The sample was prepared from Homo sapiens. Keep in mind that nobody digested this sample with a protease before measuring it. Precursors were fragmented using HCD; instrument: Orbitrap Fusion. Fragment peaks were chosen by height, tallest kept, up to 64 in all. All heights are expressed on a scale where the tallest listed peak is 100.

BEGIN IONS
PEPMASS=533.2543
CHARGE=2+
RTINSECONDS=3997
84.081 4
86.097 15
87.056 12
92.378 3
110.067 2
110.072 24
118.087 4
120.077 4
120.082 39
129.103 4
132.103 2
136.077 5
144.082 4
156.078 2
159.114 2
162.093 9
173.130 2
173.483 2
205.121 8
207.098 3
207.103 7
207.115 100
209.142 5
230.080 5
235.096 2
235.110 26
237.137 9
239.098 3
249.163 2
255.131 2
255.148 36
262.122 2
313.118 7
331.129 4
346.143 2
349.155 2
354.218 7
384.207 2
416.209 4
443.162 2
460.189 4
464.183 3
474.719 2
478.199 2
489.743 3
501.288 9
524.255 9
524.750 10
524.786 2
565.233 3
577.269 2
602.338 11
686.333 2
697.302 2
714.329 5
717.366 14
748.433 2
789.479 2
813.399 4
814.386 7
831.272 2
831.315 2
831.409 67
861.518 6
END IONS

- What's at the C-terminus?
  Valine, written V.

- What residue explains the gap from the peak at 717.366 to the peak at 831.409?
  The interval measures 114.043 and matches asparagine (N), residue mass 114.043.

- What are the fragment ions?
  118.09 y1 | 255.15 y2 | 354.22 y3 | 501.29 y4 | 602.34 y5 | 717.37 y6 | 831.41 y7 | 416.21 y7²⁺ | 489.74 y8²⁺ | 235.11 b2 | 349.16 b3 | 464.18 b4 | 565.23 b5 | 474.72 b8²⁺ | 237.14 y2-H2O | 813.40 y7-H2O | 814.39 y7-NH3 | 207.12 a2 | 524.26 prec-H2O²⁺ | 524.75 prec-NH3²⁺ | 230.08 ND internal | 262.12 FN internal | 313.12 NDT-H2O internal | 331.13 NDT internal | 384.21 FVH internal | 478.20 FNDT internal | 87.06 Imm-N | 110.07 Imm-H | 120.08 Imm-F

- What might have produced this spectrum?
  SFNDTFVHV
Confidence: 99%

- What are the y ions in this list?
  y1, y2, y3, y4, y5, y6, y7 and y8.

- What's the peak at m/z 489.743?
  Ion: y8²⁺. m/z: 489.743. Corresponds to the last 8 residues (FNDTFVHV), charge 2+.

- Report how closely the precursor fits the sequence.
  A theoretical m/z of 533.2536 puts the error at +1.3 ppm.

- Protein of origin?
  Small ribosomal subunit protein uS11 (RPS14, P62263), residues 36 to 44.